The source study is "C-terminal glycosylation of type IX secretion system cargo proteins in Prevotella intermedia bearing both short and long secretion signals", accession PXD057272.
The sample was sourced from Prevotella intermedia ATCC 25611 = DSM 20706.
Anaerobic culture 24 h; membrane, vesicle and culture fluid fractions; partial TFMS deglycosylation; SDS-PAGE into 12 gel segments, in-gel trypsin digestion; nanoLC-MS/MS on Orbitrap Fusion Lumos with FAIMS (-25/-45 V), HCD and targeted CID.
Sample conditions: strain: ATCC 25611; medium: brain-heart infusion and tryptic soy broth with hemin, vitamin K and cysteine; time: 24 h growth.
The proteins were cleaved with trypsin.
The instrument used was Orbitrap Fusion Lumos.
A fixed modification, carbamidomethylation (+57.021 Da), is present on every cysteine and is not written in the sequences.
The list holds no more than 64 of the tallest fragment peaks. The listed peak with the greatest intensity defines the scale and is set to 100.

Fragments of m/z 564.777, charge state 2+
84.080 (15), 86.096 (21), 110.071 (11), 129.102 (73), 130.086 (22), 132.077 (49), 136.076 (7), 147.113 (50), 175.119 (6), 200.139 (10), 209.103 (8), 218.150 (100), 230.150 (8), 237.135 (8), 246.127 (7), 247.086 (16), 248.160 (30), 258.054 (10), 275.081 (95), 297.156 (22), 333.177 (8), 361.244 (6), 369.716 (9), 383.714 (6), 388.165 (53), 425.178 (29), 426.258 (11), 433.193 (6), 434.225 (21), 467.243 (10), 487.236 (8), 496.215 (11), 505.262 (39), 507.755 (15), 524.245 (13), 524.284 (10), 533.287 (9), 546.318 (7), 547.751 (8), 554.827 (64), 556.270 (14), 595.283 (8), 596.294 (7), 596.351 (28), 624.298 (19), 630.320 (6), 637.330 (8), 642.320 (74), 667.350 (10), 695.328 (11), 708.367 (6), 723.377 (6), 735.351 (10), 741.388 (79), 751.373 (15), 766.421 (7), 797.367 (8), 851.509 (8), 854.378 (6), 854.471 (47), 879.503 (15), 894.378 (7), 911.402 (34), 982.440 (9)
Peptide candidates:
1. NCIVHATDAK	secure, 99%
Modified residues: only the fixed ones
Matched intensity: 67%
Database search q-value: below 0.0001
Observed mass: 1127.539 Da
Fragment assignments: 84.080 (imm(K-NH3)) | 86.096 (imm(L/I)) | 110.071 (imm(H)) | 129.102 (y1-H2O) | 130.086 (y1-NH3) | 147.113 (y1) | 200.139 (y2-H2O) | 209.103 (int. HA) | 218.150 (y2) | 237.135 (int. VH) | 247.086 (a2) | 258.054 (b2-NH3) | 275.081 (b2) | 333.177 (y3) | 388.165 (b3) | 425.178 (int. HATD) | 434.225 (y4) | 487.236 (b4) | 505.262 (y5) | 507.755 (y9 2+) | 596.294 (a5) | 624.298 (b5) | 642.320 (y6) | 695.328 (b6) | 723.377 (y7-H2O) | 741.388 (y7) | 854.471 (y8) | 894.378 (b8-NH3) | 911.402 (b8) | 982.440 (b9)